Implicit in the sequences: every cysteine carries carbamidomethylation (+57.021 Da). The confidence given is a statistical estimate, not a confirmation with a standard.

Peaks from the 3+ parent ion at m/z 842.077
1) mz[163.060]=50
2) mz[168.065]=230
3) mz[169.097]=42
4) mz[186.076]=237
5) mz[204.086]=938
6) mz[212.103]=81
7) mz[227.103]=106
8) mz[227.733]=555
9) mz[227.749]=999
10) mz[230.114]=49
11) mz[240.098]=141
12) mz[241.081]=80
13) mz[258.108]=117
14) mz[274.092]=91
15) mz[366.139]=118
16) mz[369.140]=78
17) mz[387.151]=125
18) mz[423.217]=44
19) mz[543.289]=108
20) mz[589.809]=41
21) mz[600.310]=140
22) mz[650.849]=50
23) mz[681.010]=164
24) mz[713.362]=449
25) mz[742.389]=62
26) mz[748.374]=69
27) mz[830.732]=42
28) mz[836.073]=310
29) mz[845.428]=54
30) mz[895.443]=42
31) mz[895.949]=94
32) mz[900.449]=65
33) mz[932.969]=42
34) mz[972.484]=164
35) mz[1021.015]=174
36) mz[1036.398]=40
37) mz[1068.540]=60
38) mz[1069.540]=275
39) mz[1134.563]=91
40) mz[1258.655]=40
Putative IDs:
1. QEEPPPGPQRPDQPASAAAGPGNQK: 90%
Modifications: none
Share of listed intensity explained: 38%
Backbone bonds with an ion: 10 of 24
Assignments: 212.103 (int. GPG) | 230.114 (a2) | 240.098 (b2-H2O) | 241.081 (b2-NH3) | 258.108 (b2) | 369.140 (b3-H2O) | 387.151 (b3) | 543.289 (y5) | 600.310 (y6) | 713.362 (y22 3+) | 742.389 (y8) | 836.073 (prec-H2O 3+) | 895.443 (y18 2+) | 900.449 (y10) | 972.484 (y20 2+) | 1021.015 (y21 2+) | 1068.540 (y12) | 1069.540 (y22 2+)

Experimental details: Digestion of the proteins employed trypsin. Fragmentation was done with HCD.